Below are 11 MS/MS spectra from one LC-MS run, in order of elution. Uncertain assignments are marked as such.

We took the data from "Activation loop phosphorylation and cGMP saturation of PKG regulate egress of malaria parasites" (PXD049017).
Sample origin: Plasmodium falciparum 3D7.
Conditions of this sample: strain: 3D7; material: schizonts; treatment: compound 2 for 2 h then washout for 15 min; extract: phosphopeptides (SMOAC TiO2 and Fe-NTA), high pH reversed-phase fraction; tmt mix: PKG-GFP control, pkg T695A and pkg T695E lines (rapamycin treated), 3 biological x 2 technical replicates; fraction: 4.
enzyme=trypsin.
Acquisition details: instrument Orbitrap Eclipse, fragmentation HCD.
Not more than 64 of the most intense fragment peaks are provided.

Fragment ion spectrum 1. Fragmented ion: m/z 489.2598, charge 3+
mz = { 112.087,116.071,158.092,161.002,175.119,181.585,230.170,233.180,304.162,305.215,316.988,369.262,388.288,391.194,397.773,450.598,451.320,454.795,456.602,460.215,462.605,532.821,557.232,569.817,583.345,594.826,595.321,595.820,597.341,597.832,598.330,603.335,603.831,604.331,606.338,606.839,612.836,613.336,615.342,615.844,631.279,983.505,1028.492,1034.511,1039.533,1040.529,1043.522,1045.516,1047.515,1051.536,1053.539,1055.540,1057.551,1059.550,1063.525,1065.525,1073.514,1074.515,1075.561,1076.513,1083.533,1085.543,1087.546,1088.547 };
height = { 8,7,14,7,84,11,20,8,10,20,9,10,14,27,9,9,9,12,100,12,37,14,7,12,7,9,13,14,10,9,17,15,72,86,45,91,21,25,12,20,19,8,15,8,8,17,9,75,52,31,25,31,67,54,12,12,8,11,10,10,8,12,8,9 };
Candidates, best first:
1. [TMTpro]-K[TMTpro]GNS[Phospho]SER - fairly high, 85%
Assigned peaks:
imm R-NH3: 112.09
y1-NH3: 158.09
y1: 175.12
y2: 304.16
cleaved tag: 305.22
b1++: 369.26
y3: 391.19
b2++: 397.77
b3++: 454.80
prec-H3PO4+++: 456.60
y4-H3PO4: 460.22
b5-H3PO4++: 532.82
b6-H3PO4++: 597.34
y6-H3PO4: 631.28

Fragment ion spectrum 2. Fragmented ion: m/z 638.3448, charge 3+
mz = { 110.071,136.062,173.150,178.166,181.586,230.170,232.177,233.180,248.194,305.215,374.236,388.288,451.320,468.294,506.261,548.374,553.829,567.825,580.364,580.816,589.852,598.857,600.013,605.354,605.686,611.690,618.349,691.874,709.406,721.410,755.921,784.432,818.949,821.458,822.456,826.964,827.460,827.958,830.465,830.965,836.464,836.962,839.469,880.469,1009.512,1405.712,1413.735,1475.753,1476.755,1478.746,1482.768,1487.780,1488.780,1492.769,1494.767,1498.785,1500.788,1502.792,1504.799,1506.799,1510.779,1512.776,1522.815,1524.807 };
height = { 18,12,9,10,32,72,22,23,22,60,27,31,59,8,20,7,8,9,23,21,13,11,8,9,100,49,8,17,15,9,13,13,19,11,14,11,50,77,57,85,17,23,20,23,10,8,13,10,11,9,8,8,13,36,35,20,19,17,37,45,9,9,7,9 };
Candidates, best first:
1. [TMTpro]-S[Phospho]K[TMTpro]EGNEEK[TMTpro] - high, 98%
Assigned peaks:
cleaved tag: 305.22
y1: 451.32
b3-H3PO4++: 468.29
b5-H3PO4++: 553.83
y2: 580.36
prec-H3PO4+++: 605.69
b6-H3PO4++: 618.35
y3: 709.41
y7++: 721.41
y5: 880.47
y6: 1009.51

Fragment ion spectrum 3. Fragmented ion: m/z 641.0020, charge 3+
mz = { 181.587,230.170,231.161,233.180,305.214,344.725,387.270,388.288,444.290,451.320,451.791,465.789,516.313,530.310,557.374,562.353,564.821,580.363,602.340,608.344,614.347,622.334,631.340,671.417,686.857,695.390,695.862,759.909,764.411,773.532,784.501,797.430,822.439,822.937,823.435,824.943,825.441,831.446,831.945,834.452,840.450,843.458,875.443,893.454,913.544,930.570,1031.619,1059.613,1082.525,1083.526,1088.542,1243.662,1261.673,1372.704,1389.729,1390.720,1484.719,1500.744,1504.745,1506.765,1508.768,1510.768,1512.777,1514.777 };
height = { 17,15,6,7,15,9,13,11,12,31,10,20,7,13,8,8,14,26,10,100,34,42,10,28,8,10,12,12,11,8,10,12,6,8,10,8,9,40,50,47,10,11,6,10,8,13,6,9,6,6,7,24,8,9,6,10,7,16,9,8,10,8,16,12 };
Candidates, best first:
1. [TMTpro]-RNEILDT[Phospho]DEK[TMTpro] - medium, 80%
2. [TMTpro]-RNIELDT[Phospho]DEK[TMTpro] - very low, 5%
The order of two neighbouring residues is in doubt.
Assigned peaks (best match):
b1++: 231.16
cleaved tag: 305.21
y1: 451.32
b5++: 465.79
y2-H2O: 562.35
b7-H3PO4++: 564.82
y2: 580.36
prec-H3PO4+++: 608.34
b8-H3PO4++: 622.33
b9-H3PO4++: 686.86
y3: 695.39
y5-H3PO4: 893.45
b5-NH3: 913.54
b5: 930.57
b8-H3PO4: 1243.66
b9-H3PO4: 1372.70

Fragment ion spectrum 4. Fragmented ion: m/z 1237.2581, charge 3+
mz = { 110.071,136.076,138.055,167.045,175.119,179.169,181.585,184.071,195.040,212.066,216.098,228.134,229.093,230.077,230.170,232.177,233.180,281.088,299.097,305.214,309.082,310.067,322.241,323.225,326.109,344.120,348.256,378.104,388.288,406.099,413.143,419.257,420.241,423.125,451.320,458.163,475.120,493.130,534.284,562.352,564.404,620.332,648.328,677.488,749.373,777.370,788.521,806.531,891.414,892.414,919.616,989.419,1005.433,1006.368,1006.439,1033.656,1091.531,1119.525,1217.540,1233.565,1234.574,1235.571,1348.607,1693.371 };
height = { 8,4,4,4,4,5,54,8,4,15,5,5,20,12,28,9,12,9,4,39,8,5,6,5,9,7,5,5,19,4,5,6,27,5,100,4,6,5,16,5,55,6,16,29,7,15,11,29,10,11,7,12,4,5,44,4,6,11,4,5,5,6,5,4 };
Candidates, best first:
1. [TMTpro]-DNNENDINNTNNNNNNSNNNDNIEILK[TMTpro] - high, 99%
Assigned peaks:
int NT: 216.10
int IN: 228.13
int NN: 229.09
int ND: 230.08
cleaved tag: 305.21
int NND: 344.12
b1: 420.24
y1: 451.32
int NNND: 458.16
b2: 534.28
y2: 564.40
a3: 620.33
b3: 648.33
y3: 677.49
a4: 749.37
b4: 777.37
y4-H2O: 788.52
y4: 806.53
b5: 891.41
b5 isotope: 892.41
y5: 919.62
b6-NH3: 989.42
b6: 1006.44
y6: 1033.66
a7: 1091.53
b7: 1119.53
b8: 1233.57
b8 isotope: 1234.57
b8 2nd isotope: 1235.57

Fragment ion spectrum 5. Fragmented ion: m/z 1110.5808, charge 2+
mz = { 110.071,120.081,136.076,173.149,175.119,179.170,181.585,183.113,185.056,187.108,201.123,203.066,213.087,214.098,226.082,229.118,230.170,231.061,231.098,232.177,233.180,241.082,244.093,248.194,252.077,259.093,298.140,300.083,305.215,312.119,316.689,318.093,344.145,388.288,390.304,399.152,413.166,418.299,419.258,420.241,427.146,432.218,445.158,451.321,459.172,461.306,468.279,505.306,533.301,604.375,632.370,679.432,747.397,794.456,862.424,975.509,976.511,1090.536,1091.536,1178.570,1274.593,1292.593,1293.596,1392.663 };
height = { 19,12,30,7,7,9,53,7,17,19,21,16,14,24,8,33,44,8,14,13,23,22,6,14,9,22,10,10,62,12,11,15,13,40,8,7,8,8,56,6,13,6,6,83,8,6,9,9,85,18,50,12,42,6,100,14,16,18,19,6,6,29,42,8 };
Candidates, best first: no confident match

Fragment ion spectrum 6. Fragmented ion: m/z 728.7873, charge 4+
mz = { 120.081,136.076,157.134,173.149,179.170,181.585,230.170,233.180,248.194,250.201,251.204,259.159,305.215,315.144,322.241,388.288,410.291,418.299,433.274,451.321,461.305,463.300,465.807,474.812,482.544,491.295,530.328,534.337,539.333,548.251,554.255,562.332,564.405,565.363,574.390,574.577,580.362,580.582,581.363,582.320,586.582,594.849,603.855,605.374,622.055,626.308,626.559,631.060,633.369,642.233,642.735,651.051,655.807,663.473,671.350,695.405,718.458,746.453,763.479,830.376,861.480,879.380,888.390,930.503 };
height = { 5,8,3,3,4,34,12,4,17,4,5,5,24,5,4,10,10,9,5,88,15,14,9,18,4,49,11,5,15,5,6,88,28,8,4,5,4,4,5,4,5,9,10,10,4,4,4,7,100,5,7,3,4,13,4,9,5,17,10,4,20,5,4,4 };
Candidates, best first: none found

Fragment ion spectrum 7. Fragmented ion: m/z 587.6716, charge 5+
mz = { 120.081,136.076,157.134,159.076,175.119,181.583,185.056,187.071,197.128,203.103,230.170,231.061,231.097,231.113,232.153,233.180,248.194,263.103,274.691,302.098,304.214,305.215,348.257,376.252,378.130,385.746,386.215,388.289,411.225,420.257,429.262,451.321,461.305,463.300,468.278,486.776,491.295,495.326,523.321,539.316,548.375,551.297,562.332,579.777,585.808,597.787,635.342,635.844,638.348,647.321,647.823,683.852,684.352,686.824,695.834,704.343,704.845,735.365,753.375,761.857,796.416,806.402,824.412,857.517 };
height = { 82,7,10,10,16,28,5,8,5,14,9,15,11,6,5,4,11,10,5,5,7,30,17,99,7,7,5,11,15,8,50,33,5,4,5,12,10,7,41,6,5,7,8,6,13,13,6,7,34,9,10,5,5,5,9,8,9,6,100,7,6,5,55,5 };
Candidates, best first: none found

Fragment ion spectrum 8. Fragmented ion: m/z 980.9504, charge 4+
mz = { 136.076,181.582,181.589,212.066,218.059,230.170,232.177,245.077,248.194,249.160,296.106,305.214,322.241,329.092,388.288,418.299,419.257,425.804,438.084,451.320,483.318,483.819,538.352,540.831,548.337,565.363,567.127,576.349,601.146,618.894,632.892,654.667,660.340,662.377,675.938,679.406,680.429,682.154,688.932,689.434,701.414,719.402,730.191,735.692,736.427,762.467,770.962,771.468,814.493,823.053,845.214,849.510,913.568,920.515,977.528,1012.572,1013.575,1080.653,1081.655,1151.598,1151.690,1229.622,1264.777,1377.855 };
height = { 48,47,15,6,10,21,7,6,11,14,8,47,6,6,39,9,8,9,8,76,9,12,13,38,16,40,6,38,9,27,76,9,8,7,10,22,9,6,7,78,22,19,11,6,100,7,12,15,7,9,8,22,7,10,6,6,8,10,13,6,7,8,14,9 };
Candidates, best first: no confident match

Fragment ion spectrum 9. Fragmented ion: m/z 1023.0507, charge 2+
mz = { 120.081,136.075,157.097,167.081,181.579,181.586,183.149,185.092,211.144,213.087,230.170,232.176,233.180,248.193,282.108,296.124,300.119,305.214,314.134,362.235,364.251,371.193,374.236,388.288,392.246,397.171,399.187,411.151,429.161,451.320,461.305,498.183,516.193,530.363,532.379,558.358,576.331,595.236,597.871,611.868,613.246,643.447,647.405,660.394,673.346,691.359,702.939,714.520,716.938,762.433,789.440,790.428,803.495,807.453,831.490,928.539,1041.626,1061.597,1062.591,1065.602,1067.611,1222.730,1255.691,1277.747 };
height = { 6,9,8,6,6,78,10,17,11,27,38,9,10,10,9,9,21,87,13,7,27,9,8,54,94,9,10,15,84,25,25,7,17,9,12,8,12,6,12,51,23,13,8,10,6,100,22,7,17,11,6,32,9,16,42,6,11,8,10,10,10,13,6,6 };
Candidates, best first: unidentified

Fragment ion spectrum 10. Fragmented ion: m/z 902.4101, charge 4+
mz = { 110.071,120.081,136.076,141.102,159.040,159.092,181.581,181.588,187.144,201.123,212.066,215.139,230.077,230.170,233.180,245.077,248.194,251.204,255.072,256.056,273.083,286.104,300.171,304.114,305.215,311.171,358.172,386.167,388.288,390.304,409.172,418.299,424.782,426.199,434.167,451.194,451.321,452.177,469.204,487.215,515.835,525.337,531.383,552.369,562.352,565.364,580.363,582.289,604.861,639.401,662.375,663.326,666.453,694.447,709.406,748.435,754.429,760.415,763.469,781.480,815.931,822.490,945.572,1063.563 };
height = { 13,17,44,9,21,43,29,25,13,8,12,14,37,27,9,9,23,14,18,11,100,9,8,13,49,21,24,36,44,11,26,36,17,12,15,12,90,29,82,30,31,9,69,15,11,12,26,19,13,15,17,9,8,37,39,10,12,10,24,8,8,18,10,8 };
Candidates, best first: unknown

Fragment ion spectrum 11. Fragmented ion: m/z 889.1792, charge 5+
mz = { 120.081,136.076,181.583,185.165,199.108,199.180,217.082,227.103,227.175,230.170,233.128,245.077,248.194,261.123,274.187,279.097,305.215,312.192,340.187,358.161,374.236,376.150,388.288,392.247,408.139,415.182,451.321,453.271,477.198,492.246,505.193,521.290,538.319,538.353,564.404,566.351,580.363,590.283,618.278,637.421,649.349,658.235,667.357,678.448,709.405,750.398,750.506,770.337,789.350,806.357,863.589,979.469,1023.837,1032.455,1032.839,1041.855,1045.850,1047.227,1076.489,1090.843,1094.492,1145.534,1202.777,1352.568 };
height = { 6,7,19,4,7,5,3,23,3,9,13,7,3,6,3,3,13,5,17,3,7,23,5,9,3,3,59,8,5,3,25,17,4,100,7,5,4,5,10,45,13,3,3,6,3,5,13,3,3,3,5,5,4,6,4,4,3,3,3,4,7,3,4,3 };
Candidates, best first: not identified